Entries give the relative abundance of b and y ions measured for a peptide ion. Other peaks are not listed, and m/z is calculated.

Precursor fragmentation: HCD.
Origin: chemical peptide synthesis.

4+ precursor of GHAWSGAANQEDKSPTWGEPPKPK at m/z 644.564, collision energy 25
mz 147.113 intens 25 (y1)
mz 195.088 intens 182 (b2)
mz 244.166 intens 101 (y2)
mz 266.125 intens 119 (b3)
mz 283.687 intens 430 (y5^2)
mz 334.151 intens 29 (b7^2)
mz 369.670 intens 51 (b8^2)
mz 376.719 intens 79 (y7^2)
mz 426.691 intens 53 (b9^2)
mz 452.204 intens 71 (b4)
mz 469.313 intens 105 (y4)
mz 469.758 intens 189 (y8^2)
mz 490.720 intens 61 (b10^2)
mz 539.236 intens 31 (b5)
mz 555.242 intens 62 (b11^2)
mz 566.366 intens 999 (y5)
mz 568.809 intens 59 (y10^2)
mz 575.293 intens 23 (y15^3)
mz 596.258 intens 70 (b6)
mz 608.608 intens 30 (b17^3)
mz 612.325 intens 68 (y11^2)
mz 613.307 intens 134 (y16^3)
mz 627.615 intens 23 (b18^3)
mz 636.987 intens 38 (y17^3)
mz 667.295 intens 228 (b7)
mz 676.372 intens 42 (y12^2)
mz 679.673 intens 31 (y19^3)
mz 695.409 intens 80 (y6)
mz 708.683 intens 46 (y20^3)
mz 720.319 intens 163 (b14^2)
mz 733.886 intens 105 (y13^2)
mz 738.332 intens 192 (b8)
mz 752.430 intens 390 (y7)
mz 770.710 intens 72 (y21^3)
mz 794.389 intens 122 (y22^3)
mz 798.407 intens 206 (y14^2)
mz 810.380 intens 225 (b23^3)
mz 819.369 intens 406 (b16^2)
mz 852.375 intens 72 (b9)
mz 862.436 intens 95 (y15^2)
mz 912.408 intens 80 (b17^2)
mz 919.458 intens 52 (y16^2)
mz 938.509 intens 140 (y8)
mz 940.919 intens 97 (b18^2)
mz 954.976 intens 23 (y17^2)
mz 1005.440 intens 167 (b19^2)
mz 1062.521 intens 51 (y20^2)
mz 1136.610 intens 25 (y10)

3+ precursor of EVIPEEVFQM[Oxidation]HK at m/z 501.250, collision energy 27
mz 147.113 intens 13 (y1)
mz 229.118 intens 81 (b2)
mz 280.136 intens 1 (y4^2)
mz 284.172 intens 12 (y2)
mz 342.202 intens 6 (b3)
mz 353.671 intens 6 (y5^2)
mz 403.205 intens 7 (y6^2)
mz 431.207 intens 16 (y3)
mz 467.726 intens 20 (y7^2)
mz 532.247 intens 41 (y8^2)
mz 559.266 intens 22 (y4)
mz 568.298 intens 4 (b5)
mz 580.774 intens 999 (y9^2)
mz 637.316 intens 100 (y10^2)
mz 686.850 intens 2 (y11^2)
mz 697.340 intens 2 (b6)
mz 706.334 intens 49 (y5)
mz 805.403 intens 23 (y6)
mz 934.445 intens 36 (y7)
mz 1063.488 intens 16 (y8)
mz 1160.541 intens 3 (y9)

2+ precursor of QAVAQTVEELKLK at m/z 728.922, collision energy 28
mz 147.113 intens 244 (y1)
mz 200.103 intens 750 (b2)
mz 260.197 intens 258 (y2)
mz 299.171 intens 802 (b3)
mz 370.208 intens 194 (b4)
mz 388.292 intens 172 (y3)
mz 498.267 intens 82 (b5)
mz 501.376 intens 160 (y4)
mz 579.840 intens 198 (y10^2)
mz 599.315 intens 80 (b6)
mz 629.374 intens 309 (y11^2)
mz 630.419 intens 83 (y5)
mz 664.893 intens 99 (y12^2)
mz 759.461 intens 404 (y6)
mz 858.529 intens 333 (y7)
mz 959.577 intens 860 (y8)
mz 1087.636 intens 528 (y9)
mz 1158.673 intens 999 (y10)
mz 1257.741 intens 446 (y11)
mz 1328.778 intens 87 (y12)

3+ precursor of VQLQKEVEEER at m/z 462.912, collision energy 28
mz 175.119 intens 64 (y1)
mz 228.134 intens 348 (b2)
mz 281.627 intens 3 (y4^2)
mz 304.162 intens 127 (y2)
mz 331.161 intens 6 (y5^2)
mz 341.218 intens 31 (b3)
mz 363.711 intens 26 (b6^2)
mz 433.204 intens 118 (y3)
mz 459.730 intens 240 (y7^2)
mz 469.277 intens 15 (b4)
mz 523.759 intens 120 (y8^2)
mz 562.247 intens 297 (y4)
mz 580.301 intens 999 (y9^2)
mz 644.331 intens 332 (y10^2)
mz 661.315 intens 210 (y5)
mz 726.414 intens 59 (b6)
mz 790.358 intens 236 (y6)
mz 918.453 intens 296 (y7)
mz 1046.511 intens 32 (y8)

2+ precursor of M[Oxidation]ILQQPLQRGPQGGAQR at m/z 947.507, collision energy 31
mz 175.119 intens 999 (y1)
mz 261.127 intens 379 (b2)
mz 303.178 intens 125 (y2)
mz 374.211 intens 477 (b3)
mz 374.215 intens 477 (y3)
mz 431.236 intens 69 (y4)
mz 488.258 intens 220 (y5)
mz 502.269 intens 146 (b4)
mz 630.328 intens 103 (b5)
mz 632.847 intens 515 (y12^2)
mz 696.876 intens 175 (y13^2)
mz 713.369 intens 257 (y7)
mz 760.904 intens 126 (b14^2)
mz 760.906 intens 126 (y14^2)
mz 770.390 intens 899 (y8)
mz 817.448 intens 200 (y15^2)
mz 873.990 intens 536 (y16^2)
mz 926.492 intens 220 (y9)
mz 1264.687 intens 99 (y12)
mz 1719.896 intens 89 (b16)

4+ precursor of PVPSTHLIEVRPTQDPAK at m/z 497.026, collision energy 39
mz 147.113 intens 561 (y1)
mz 197.128 intens 330 (b2)
mz 218.150 intens 263 (y2)
mz 310.164 intens 21 (b6^2)
mz 315.203 intens 999 (y3)
mz 430.230 intens 41 (y4)
mz 482.261 intens 33 (b5)
mz 501.947 intens 38 (y13^3)
mz 506.283 intens 91 (y9^2)
mz 558.288 intens 31 (y5)
mz 570.804 intens 33 (y10^2)
mz 596.992 intens 47 (y16^3)
mz 619.320 intens 27 (b6)
mz 627.346 intens 109 (y11^2)
mz 683.888 intens 126 (y12^2)
mz 752.418 intens 88 (y13^2)
mz 756.389 intens 68 (y7)
mz 778.433 intens 55 (b14^2)
mz 802.941 intens 31 (y14^2)
mz 846.457 intens 52 (y15^2)
mz 912.490 intens 19 (y8)
mz 1011.558 intens 35 (y9)
mz 1140.601 intens 71 (y10)
mz 1253.685 intens 74 (y11)
mz 1366.769 intens 47 (y12)

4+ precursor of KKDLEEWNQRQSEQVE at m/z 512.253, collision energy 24
mz 129.102 intens 46 (b2^2)
mz 148.060 intens 999 (y1)
mz 247.129 intens 202 (y2)
mz 372.200 intens 9 (b6^2)
mz 438.215 intens 10 (y7^2)
mz 443.230 intens 20 (b10^3)
mz 465.240 intens 28 (b7^2)
mz 485.916 intens 36 (b11^3)
mz 514.927 intens 42 (b12^3)
mz 522.261 intens 39 (b8^2)
mz 557.941 intens 400 (b13^3)
mz 586.291 intens 41 (b9^2)
mz 600.627 intens 918 (b14^3)
mz 614.351 intens 21 (b5)
mz 633.650 intens 111 (b15^3)
mz 664.341 intens 29 (b10^2)
mz 728.371 intens 56 (b11^2)
mz 743.393 intens 24 (b6)
mz 771.887 intens 54 (b12^2)
mz 836.408 intens 478 (b13^2)
mz 900.437 intens 734 (b14^2)
mz 929.473 intens 11 (b7)

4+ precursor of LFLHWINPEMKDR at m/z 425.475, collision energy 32
mz 175.119 intens 508 (y1)
mz 209.624 intens 21 (y3^2)
mz 256.155 intens 20 (b4^2)
mz 261.160 intens 104 (b2)
mz 275.144 intens 206 (y4^2)
mz 290.146 intens 195 (y2)
mz 388.192 intens 698 (y6^2)
mz 418.241 intens 399 (y3)
mz 442.552 intens 438 (y10^3)
mz 445.213 intens 162 (y7^2)
mz 480.247 intens 87 (y11^3)
mz 501.755 intens 67 (y8^2)
mz 511.303 intens 25 (b4)
mz 529.270 intens 55 (y12^3)
mz 549.281 intens 999 (y4)
mz 594.795 intens 175 (y9^2)
mz 663.325 intens 160 (y10^2)
mz 678.324 intens 290 (y5)
mz 697.382 intens 115 (b5)
mz 775.377 intens 604 (y6)
mz 889.420 intens 298 (y7)
mz 924.509 intens 22 (b7)
mz 1002.504 intens 154 (y8)
mz 1188.583 intens 44 (y9)

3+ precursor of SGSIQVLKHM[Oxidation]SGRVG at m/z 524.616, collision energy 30
mz 145.061 intens 195 (b2)
mz 232.093 intens 353 (b3)
mz 345.177 intens 55 (b4)
mz 380.182 intens 187 (y7^2)
mz 388.230 intens 30 (y4)
mz 444.229 intens 231 (y8^2)
mz 473.235 intens 27 (b5)
mz 475.262 intens 169 (y5)
mz 500.771 intens 379 (y9^2)
mz 550.306 intens 775 (y10^2)
mz 572.304 intens 45 (b6)
mz 614.335 intens 999 (y11^2)
mz 622.298 intens 104 (y6)
mz 670.877 intens 292 (y12^2)
mz 714.393 intens 221 (y13^2)
mz 742.904 intens 81 (y14^2)
mz 759.357 intens 210 (y7)
mz 887.452 intens 62 (y8)
mz 1000.536 intens 55 (y9)